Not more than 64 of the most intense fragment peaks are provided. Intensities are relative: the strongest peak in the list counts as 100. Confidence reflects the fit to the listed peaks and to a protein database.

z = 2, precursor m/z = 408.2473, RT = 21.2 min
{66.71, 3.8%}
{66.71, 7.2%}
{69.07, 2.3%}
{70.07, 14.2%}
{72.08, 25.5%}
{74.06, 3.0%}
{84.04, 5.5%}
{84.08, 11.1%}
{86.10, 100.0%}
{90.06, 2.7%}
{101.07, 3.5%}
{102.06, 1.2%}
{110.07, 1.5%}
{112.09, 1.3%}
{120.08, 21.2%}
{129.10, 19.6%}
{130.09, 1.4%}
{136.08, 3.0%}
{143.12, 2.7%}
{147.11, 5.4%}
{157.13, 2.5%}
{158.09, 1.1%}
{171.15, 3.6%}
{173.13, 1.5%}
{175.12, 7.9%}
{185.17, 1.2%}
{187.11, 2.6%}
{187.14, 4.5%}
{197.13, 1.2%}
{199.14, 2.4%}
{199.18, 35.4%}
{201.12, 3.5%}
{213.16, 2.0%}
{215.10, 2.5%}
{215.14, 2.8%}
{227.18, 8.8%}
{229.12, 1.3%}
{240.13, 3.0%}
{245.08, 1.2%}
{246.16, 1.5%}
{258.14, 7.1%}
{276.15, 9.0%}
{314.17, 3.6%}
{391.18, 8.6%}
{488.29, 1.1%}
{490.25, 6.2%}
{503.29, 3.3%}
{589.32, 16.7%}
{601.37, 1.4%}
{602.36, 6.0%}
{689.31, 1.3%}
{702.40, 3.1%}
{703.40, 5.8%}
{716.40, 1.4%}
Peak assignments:
147.11: y1
276.15: y2
391.18: y3
490.25: y4
589.32: y5
702.40: y6
227.18: b2
129.10: y1-H2O
130.09: y1-NH3
258.14: y2-H2O
199.18: a2
171.15: int VV-CO
185.17: int IV-CO
187.11: int VD-CO
199.14: int VV
213.16: int IV
215.10: int VD
245.08: int DE
314.17: int VVD
72.08: V immonium
84.04: E-H2O immonium
84.08: K-NH3 immonium
86.10: L/I immonium
102.06: E immonium
Interpretation: LIVVDEK (high)
Formula: C37H66N8O12
Intensity explained: 71%
Backbone bonds with an ion: 6 of 6
Protein: Phosphoglucosamine mutase (glmM, Q1D498)
Location: 257-263
Organism: Myxococcus xanthus
Observed mass: 814.480 Da
Residues whose order the peaks leave open: none

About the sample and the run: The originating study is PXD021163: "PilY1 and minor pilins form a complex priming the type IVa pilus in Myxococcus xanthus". Origin (species): Myxococcus xanthus DK 1622. The sample: strain: DK1622 derivative. The proteins had been digested by trypsin. Acquisition was done on Q Exactive.